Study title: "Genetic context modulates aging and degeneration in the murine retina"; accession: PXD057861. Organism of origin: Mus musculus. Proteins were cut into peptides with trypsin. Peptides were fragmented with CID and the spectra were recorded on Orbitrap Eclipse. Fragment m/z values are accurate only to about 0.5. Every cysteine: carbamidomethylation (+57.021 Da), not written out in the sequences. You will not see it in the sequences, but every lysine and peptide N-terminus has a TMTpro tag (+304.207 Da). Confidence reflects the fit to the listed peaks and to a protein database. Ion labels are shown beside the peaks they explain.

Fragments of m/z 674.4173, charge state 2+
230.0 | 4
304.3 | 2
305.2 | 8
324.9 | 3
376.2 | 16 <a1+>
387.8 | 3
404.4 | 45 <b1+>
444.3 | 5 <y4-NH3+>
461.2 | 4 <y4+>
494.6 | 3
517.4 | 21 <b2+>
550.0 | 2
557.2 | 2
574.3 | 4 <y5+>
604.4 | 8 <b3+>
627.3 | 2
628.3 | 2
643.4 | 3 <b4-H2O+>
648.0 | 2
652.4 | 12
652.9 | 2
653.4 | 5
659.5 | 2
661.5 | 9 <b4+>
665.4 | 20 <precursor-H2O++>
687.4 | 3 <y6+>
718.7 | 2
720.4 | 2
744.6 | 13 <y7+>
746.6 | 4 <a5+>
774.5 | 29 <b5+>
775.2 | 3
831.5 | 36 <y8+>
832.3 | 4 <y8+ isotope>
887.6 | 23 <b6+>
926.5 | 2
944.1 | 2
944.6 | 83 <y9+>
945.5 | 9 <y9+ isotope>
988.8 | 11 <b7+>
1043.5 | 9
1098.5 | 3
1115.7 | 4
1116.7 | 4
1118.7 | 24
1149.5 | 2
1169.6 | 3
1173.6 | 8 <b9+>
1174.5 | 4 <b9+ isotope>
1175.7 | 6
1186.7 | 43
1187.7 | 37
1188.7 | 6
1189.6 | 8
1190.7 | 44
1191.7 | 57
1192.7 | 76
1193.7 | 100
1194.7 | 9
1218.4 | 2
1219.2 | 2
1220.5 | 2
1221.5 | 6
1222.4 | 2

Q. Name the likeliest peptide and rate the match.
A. VISGILTQGR
Estimated confidence: confident

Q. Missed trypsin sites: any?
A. No site was missed.

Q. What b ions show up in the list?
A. b1, b2, b3, b4, b5, b6, b7 and b9.

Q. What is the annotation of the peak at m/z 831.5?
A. Peak m/z 831.5 -> y8+: the last 8 residues (SGILTQGR), charge 1+.